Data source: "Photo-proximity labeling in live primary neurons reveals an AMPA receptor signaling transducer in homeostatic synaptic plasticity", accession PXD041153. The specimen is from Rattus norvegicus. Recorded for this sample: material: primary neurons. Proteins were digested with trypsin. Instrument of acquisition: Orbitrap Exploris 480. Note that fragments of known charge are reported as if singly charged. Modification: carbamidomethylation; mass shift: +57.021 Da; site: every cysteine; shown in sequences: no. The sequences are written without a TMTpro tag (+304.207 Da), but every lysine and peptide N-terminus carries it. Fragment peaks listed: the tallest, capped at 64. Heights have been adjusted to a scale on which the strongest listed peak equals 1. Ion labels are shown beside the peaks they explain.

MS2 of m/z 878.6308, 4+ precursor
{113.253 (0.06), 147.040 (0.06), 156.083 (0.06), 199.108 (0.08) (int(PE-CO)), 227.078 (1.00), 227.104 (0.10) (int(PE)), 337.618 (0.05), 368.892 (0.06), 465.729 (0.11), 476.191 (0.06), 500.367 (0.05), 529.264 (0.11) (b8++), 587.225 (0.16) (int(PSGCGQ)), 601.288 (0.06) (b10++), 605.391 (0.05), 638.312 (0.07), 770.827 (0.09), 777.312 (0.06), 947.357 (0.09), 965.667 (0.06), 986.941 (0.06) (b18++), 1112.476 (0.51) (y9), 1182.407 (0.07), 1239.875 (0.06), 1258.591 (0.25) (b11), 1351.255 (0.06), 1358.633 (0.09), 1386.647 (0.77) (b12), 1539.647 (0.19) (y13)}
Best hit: GGQGHGCVSGGQPSGCGQPESNPCSQSYSQR
Probability correct: 60%
Observed mass: 3510.494 Da